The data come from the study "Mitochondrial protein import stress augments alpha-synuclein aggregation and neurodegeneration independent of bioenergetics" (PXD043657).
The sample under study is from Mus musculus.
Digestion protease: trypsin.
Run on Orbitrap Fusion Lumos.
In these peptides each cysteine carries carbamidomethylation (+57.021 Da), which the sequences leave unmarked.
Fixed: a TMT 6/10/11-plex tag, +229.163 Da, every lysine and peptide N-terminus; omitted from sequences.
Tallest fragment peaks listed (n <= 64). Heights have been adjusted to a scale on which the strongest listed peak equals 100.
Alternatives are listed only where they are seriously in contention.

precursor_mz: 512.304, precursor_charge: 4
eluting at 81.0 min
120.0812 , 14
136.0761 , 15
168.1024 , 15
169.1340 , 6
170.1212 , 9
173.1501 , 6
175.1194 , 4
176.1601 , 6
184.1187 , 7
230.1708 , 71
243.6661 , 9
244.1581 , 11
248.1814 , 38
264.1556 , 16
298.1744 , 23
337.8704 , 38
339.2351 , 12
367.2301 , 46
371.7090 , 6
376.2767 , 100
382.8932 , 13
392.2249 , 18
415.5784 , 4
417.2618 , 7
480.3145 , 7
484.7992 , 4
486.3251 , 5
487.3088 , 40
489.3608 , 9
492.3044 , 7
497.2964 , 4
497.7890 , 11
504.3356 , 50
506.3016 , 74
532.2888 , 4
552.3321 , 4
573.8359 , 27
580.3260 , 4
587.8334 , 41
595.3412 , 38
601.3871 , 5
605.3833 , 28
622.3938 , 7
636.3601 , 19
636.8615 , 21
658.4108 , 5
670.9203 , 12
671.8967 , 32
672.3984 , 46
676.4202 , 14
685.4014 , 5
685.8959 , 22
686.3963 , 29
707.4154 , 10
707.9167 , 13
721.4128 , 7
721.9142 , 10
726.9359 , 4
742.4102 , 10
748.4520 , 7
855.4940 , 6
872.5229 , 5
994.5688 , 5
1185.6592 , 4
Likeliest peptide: HLDFLRYPVATQK
Conf.: high
Competing matches: -
PTMs: only the fixed ones
Molecular formula: C90[13C]8H154N22[15N]2O23
Explained intensity: 72%
Bonds covered: 12 of 12
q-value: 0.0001
Protein: Microtubule-associated protein 1A (Map1a, Q9QYR6)
Measured neutral mass: 2045.187 Da
Annotated peaks:
* 376.2767 = y1
* 504.3356 = y2
* 605.3833 = y3
* 676.4202 = y4
* 367.2301 = b1
* 184.1187 = b1²⁺
* 480.3145 = b2
* 595.3412 = b3
* 298.1744 = b3²⁺
* 742.4102 = b4
* 371.7090 = b4²⁺
* 855.4940 = b5
* 506.3016 = b6²⁺
* 337.8704 = b6³⁺
* 587.8334 = b7²⁺
* 392.2249 = b7³⁺
* 636.3601 = b8²⁺
* 685.8959 = b9²⁺
* 721.4128 = b10²⁺
* 486.3251 = y2-H2O
* 487.3088 = y2-NH3
* 244.1581 = y2-NH3²⁺
* 658.4108 = y4-H2O
* 994.5688 = b6-NH3
* 497.2964 = b6-H2O²⁺
* 497.7890 = b6-NH3²⁺
* 339.2351 = a1
* 417.2618 = internal FLR
* 532.2888 = internal DFLR
* 580.3260 = internal FLRY
* 120.0812 = immonium F
* 136.0761 = immonium Y
* 230.1708 = tag ion
* 636.8615 = b8²⁺ isotope
* 686.3963 = b9²⁺ isotope
* 721.9142 = b10²⁺ isotope